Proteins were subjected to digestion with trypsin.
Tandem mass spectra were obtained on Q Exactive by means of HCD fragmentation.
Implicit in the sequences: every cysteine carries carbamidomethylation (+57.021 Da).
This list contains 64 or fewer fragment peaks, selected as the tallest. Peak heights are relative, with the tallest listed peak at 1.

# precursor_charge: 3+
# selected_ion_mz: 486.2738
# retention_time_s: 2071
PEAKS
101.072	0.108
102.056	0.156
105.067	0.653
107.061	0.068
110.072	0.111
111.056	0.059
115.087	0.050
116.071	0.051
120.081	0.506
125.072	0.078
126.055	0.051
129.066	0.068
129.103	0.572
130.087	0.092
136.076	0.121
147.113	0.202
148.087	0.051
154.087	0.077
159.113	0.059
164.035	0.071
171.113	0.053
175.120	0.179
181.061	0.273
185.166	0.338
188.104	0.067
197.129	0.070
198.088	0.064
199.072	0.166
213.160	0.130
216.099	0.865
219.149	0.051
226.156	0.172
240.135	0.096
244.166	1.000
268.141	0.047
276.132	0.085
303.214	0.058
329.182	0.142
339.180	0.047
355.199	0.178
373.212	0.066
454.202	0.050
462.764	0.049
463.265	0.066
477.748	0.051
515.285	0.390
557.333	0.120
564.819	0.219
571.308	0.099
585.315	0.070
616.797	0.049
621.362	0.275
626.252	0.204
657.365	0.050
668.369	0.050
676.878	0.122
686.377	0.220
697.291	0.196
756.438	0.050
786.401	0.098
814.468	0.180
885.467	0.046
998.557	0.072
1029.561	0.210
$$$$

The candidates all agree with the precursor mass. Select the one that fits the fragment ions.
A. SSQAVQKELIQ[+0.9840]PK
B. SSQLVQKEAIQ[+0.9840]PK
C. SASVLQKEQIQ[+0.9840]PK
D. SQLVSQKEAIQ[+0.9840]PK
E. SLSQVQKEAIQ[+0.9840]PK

Which one? D, SQLVSQKEAIQ[+0.9840]PK.

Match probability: 99%
Peak identities: 101.072: imm. Q | 102.056: imm. E | 129.103: y1-H2O | 130.087: y1-NH3 | 147.113: y1 | 185.166: internal-LV-CO | 188.104: a2 | 198.088: b2-H2O | 199.072: b2-NH3 | 213.160: internal-LV | 216.099: b2 | 226.156: y2-H2O | 244.166: y2 | 329.182: b3 | 355.199: y3-H2O | 373.212: y3 | 462.764: y8-H2O^2+ | 477.748: b9-NH3^2+ | 515.285: b5 | 557.333: y5 | 564.819: y10^2+ | 621.362: y11^2+ | 668.369: y6-H2O | 676.878: y12-NH3^2+ | 686.377: y6 | 814.468: y7 | 1029.561: y9